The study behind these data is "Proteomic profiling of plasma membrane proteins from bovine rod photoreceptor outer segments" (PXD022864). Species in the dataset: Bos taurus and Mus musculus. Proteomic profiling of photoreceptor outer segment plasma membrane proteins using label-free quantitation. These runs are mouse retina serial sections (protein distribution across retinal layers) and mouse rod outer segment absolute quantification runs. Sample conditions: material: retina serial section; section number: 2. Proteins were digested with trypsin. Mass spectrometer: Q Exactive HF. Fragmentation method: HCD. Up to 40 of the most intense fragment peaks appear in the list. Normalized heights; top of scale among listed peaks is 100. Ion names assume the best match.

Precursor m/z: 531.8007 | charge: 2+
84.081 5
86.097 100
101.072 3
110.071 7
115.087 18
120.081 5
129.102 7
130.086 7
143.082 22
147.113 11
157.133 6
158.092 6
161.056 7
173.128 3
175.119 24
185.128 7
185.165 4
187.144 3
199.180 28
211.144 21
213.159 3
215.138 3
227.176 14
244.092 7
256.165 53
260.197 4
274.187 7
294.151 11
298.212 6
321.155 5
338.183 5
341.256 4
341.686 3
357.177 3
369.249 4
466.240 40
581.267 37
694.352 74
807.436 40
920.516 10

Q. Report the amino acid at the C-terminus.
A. R = arginine.

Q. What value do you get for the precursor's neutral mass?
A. 1061.587 Da, from (m/z − 1.00728) × 2.

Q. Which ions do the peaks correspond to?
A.
* 175.12 = y1
* 338.18 = y2
* 466.24 = y3
* 581.27 = y4
* 694.35 = y5
* 807.44 = y6
* 920.52 = y7
* 143.08 = b2
* 256.17 = b3
* 369.25 = b4
* 158.09 = y1-NH3
* 321.16 = y2-NH3
* 115.09 = a2
* 341.26 = a4
* 157.13 = internal AL-CO
* 185.13 = internal AL
* 199.18 = internal LL-CO
* 227.18 = internal LL
* 244.09 = internal DQ
* 298.21 = internal ALL
* 357.18 = internal LDQ
* 86.10 = L/I immonium
* 101.07 = Q immonium

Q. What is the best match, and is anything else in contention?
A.
1. AALLLDQYR (99%)